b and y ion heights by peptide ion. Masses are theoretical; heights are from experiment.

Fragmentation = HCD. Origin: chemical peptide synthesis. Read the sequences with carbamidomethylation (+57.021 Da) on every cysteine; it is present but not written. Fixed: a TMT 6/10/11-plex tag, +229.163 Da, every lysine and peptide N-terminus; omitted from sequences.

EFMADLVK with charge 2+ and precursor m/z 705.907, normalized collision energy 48
	359.213	100 (b(1))
	823.386	69 (b(5))
	506.281	49 (b(2))
	376.276	48 (y(1))
	637.322	23 (b(3))
	475.344	16 (y(2))
	588.428	14 (y(3))
	708.359	10 (b(4))
	936.470	6 (b(6))
	703.455	4 (y(4))
	774.492	4 (y(5))
	905.533	2 (y(6))
	1035.538	1 (b(7))
	1052.601	1 (y(7))

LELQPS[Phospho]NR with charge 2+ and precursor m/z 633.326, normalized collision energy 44
	472.297	100 (b(2))
	175.119	85 (y(1))
	343.254	43 (b(1))
	585.381	36 (b(3))
	713.440	32 (b(4))
	289.162	12 (y(2))

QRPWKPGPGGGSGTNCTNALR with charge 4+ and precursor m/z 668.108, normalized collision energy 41
	175.119	100 (y(1))
	574.331	86 (y(5))
	473.283	52 (y(4))
	734.361	52 (y(6))
	848.404	44 (y(7))
	646.023	29 (b(15)+++)
	359.240	26 (y(3))
	577.864	25 (b(5)++)
	288.203	20 (y(2))
	860.986	20 (b(13)++)
	358.229	14 (b(1))
	526.309	14 (b(11)+++)
	797.462	14 (b(4))
	1006.473	14 (y(9))
	257.669	13 (b(2)++)
	788.959	13 (b(11)++)
	968.531	13 (b(15)++)
	654.901	12 (b(7)++)
	608.009	11 (b(14)+++)
	514.330	10 (b(2))
	507.301	9 (b(10)+++)
	469.287	8 (b(8)+++)
	949.452	8 (y(8))
	731.938	7 (b(9)++)
	760.449	7 (b(10)++)
	771.401	7 (y(20)+++)
	1093.505	7 (y(10))
	1515.697	6 (y(16))

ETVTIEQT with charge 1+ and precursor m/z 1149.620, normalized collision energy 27
	902.503	100 (b(6))
	773.461	86 (b(5))
	1030.562	77 (b(7))
	660.377	68 (b(4))
	559.329	50 (b(3))
	460.260	19 (b(2))
	359.213	13 (b(1))
	248.124	1 (y(2))
	377.167	1 (y(3))
	591.298	1 (y(5))
	791.415	1 (y(7))